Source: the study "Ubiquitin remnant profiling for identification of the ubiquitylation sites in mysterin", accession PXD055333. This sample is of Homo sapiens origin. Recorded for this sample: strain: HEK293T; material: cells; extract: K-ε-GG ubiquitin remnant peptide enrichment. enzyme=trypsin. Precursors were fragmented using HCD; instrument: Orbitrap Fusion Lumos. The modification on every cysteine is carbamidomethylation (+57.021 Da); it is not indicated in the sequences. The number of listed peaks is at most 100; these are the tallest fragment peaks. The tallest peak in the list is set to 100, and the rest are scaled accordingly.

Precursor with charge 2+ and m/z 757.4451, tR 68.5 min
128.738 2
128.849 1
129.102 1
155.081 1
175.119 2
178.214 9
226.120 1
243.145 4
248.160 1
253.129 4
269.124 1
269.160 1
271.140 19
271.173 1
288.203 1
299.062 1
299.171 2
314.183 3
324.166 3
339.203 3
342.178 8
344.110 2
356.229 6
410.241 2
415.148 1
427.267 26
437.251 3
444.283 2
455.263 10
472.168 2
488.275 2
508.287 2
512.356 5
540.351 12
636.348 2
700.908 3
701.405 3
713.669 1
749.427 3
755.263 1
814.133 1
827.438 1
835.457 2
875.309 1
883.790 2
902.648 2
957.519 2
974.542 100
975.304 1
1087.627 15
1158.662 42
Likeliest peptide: IK[GG]AIPQLQGYLR
Estimated confidence: 99%
Alternative assignments: none found
Modified residues: a diglycine remnant of ubiquitin on K2
Theoretical neutral mass: 1512.8776 Da
Explained intensity: 72%
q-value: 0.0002
Protein match: Large ribosomal subunit protein eL6 (RPL6, Q02878)
Precursor neutral mass: 1512.876 Da
Residues whose order the peaks leave open: P5-Q6, G9-Y10
Matched peaks: y1 at 175.119; y2 at 288.203; y4 at 508.287; y5 at 636.348; y6 at 749.427; y8 at 974.542; y9 at 1087.627; y10 at 1158.662; y11(2+) at 700.908; b2 at 356.229; b3 at 427.267; b4 at 540.351; y8-NH3 at 957.519; b2-NH3 at 339.203; b3-NH3 at 410.241; a4 at 512.356; internal PQ at 226.120; internal LQG at 299.171; internal K[GG]A at 314.183; y11(2+) 13C at 701.405